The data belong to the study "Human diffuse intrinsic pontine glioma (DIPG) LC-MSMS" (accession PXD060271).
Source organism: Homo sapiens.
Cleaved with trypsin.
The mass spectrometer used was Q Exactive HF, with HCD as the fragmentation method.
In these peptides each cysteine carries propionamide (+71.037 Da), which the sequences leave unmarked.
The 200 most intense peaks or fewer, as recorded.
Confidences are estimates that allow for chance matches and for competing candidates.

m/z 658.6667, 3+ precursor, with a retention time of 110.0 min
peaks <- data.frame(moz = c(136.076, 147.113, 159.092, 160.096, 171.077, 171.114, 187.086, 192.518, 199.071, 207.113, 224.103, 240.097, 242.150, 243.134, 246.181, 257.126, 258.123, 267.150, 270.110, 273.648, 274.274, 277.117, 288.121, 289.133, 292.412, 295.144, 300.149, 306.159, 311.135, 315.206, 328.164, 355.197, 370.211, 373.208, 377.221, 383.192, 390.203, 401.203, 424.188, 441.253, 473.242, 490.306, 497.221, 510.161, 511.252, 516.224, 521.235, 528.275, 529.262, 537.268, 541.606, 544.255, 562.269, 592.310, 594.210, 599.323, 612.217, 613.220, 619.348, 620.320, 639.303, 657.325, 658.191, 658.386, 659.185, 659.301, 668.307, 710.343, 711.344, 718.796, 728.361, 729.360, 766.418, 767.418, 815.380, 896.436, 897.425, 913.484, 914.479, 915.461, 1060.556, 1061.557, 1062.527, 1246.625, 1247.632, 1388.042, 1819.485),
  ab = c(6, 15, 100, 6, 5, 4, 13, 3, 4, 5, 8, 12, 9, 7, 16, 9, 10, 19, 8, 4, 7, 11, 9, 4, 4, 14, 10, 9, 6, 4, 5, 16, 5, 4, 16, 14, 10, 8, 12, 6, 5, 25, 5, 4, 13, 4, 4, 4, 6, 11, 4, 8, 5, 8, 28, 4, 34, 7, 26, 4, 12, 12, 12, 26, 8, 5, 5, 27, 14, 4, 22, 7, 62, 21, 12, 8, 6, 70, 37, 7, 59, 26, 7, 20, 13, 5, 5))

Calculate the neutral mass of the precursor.
M = (m/z − 1.00728) × 3 = 1972.978 Da.

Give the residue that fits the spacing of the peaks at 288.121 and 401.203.
The difference is 113.082, which corresponds to leucine or isoleucine (L/I), residue mass 113.084.

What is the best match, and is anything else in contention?
* ESALQQAWFFFELMVK [confident]

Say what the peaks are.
[(147.113, "y1"), (159.092, "Imm-W"), (160.096, "Imm-W M+1"), (199.071, "b2-H2O"), (242.150, "internal LQ"), (243.134, "internal EL"), (246.181, "y2"), (257.126, "internal QQ"), (258.123, "internal AW"), (267.150, "internal FF-CO"), (270.110, "b3-H2O"), (277.117, "internal FE"), (288.121, "b3"), (295.144, "internal FF"), (328.164, "internal QQA"), (370.211, "internal LQQ"), (373.208, "a4"), (377.221, "y3"), (383.192, "b4-H2O"), (390.203, "internal FEL"), (401.203, "b4"), (424.188, "internal FFE"), (473.242, "internal ELMV"), (490.306, "y4"), (511.252, "b5-H2O"), (529.262, "b5"), (537.268, "internal FFEL"), (619.348, "y5"), (639.303, "b6-H2O"), (710.343, "b7-H2O"), (711.344, "b7-H2O M+1"), (728.361, "b7"), (729.360, "b7 M+1"), (766.418, "y6"), (767.418, "y6 M+1"), (896.436, "b8-H2O"), (913.484, "y7"), (1060.556, "y8"), (1061.557, "y8 M+1"), (1246.625, "y9"), (1247.632, "y9 M+1")]

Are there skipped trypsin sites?
The peptide contains none.

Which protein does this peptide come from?
Dedicator of cytokinesis protein 7 (DOCK7, Q96N67), residues 1002 to 1017.

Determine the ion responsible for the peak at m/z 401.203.
What appears at m/z 401.203 is b4, namely the first 4 residues (ESAL), charge 1+.

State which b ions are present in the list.
b3, b4, b5 and b7.